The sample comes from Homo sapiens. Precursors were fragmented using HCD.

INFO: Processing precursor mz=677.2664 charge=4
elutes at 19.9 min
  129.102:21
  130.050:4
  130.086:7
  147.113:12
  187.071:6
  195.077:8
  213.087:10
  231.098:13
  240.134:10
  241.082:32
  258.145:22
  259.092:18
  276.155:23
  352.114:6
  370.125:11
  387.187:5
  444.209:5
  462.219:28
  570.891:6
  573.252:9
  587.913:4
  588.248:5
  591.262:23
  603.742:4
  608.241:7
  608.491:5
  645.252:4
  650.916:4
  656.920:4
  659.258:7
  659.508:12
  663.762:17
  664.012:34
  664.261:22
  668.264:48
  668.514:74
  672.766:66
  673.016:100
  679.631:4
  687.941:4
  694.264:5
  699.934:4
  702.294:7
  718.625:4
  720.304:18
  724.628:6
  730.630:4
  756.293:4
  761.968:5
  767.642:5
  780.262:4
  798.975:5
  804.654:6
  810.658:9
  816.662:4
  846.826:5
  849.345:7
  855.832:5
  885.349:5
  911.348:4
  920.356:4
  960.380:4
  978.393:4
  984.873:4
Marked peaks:
129.102: y1-H2O
130.086: y1-NH3
147.113: y1
240.134: b2-NH3
258.145: y2-H2O
276.155: y2
387.187: y3-H2O
672.766: precursor-NH3 4+
673.016: precursor-NH3 4+ M+1
ID: KQFFGEEEEEEDDEGDEEEEEK as its M+1 isotope
Assignment confidence: 60%
Precursor neutral mass: 2705.036 Da (M+1 peak)